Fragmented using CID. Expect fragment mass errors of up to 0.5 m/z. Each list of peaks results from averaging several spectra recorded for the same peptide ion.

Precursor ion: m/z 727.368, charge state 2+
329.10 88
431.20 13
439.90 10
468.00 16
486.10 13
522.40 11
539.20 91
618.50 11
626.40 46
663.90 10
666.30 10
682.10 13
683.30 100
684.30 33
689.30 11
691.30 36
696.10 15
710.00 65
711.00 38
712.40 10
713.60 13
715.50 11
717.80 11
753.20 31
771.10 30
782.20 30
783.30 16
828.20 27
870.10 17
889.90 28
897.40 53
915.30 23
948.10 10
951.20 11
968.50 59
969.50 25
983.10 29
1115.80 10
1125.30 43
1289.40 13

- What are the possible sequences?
  EADGLADVGSPLPGR [almost certain, 99%]

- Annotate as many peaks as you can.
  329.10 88 y3
431.20 13 ?
439.90 10 ?
468.00 16 b5-H2O
486.10 13 b5
522.40 11 ?
539.20 91 y5
618.50 11 ?
626.40 46 y6
663.90 10 ?
666.30 10 y7-NH3
682.10 13 ?
683.30 100 y7
684.30 33 y7 isotope
689.30 11 ?
691.30 36 ?
696.10 15 ?
710.00 65 ?
711.00 38 ?
712.40 10 ?
713.60 13 ?
715.50 11 ?
717.80 11 ?
753.20 31 b8-H2O
771.10 30 b8
782.20 30 y8
783.30 16 y8 isotope
828.20 27 b9
870.10 17 ?
889.90 28 ?
897.40 53 y9
915.30 23 b10
948.10 10 ?
951.20 11 ?
968.50 59 y10
969.50 25 y10 isotope
983.10 29 ?
1115.80 10 ?
1125.30 43 b12
1289.40 13 ?

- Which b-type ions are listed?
  b5, b8, b9, b10 and b12.

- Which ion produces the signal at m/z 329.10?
  For m/z 329.10, the assignment is y3: the last 3 residues (PGR), charge 1+.